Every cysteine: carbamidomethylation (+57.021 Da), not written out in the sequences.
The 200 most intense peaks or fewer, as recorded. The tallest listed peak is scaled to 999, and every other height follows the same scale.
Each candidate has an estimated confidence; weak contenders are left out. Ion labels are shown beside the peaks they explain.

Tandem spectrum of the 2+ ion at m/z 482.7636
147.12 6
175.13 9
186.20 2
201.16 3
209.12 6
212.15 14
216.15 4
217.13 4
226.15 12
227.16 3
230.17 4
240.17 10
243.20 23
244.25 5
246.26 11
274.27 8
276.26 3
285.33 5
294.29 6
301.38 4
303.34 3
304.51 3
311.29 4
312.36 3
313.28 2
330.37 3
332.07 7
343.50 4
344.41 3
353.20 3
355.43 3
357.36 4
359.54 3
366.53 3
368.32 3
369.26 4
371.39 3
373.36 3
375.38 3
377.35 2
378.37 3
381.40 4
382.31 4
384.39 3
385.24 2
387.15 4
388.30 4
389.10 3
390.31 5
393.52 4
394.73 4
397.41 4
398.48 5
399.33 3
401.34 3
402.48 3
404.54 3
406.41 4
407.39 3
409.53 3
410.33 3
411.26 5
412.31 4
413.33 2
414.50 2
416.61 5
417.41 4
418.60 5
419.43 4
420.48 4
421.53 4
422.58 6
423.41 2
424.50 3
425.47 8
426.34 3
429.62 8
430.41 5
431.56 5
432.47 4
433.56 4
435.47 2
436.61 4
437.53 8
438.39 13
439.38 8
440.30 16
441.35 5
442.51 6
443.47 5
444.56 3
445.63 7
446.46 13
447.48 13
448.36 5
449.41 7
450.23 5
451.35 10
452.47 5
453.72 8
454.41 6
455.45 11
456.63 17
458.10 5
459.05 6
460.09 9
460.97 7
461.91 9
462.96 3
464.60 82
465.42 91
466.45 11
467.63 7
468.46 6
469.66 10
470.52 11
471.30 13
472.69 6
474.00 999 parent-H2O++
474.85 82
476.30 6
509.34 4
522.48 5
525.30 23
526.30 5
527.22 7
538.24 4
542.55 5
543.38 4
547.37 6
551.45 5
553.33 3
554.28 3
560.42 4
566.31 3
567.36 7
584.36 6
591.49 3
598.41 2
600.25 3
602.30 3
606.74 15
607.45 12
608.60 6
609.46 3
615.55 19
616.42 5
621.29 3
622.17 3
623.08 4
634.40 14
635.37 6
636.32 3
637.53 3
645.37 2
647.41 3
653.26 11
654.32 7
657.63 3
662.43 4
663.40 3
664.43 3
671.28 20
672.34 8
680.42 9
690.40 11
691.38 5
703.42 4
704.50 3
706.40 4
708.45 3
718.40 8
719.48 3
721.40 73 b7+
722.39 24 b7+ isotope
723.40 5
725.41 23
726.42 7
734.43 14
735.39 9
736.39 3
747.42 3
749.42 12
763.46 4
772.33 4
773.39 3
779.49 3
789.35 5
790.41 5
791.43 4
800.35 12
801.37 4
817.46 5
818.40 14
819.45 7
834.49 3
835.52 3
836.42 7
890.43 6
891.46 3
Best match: QGVLEHGPK - probable, 90%
Chemical formula: C42H69N13O13
Monoisotopic mass: 963.5138 Da
Mass error: -1.2 ppm
Intensity explained: 44%
Cleavages seen: 1 of 8
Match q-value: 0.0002
Order taken from the database: Q1-G7, P8-K9

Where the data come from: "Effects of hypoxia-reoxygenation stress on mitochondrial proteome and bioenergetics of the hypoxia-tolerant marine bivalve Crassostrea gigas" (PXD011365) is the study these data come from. In terms of species, the sample is from Magallana gigas. The proteins were cleaved with trypsin. Note that fragmentation was by CID. Fragment masses are of low resolution, good to about 0.5 m/z.